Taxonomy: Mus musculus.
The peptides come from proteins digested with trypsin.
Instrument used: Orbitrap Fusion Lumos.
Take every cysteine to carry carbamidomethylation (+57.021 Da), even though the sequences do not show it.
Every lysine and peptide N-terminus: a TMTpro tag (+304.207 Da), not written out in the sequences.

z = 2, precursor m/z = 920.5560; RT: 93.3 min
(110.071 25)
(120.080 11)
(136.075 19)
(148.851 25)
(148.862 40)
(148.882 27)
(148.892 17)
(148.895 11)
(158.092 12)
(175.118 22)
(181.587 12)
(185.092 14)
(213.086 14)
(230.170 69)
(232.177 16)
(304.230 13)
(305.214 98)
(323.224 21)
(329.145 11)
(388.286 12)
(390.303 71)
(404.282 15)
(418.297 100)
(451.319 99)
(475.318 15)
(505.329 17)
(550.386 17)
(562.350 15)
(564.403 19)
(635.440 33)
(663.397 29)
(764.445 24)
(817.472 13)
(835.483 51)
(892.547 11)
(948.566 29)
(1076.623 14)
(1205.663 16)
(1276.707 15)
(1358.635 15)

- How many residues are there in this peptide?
  Its length is 12 residues.

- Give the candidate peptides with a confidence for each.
  #1 ISGTTALQEALK (confidence 0.99)

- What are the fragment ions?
  cleaved tag 305.21, QEA internal 329.15, a1 390.30, b1 418.30, y1 451.32, b2 505.33, b3 562.35, y2 564.40, y3 635.44, b4 663.40, b5 764.45, b6-H2O 817.47, b6 835.48, y5 892.55, b7 948.57, b8 1076.62, b9 1205.66, b10 1276.71

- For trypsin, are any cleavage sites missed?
  There are none.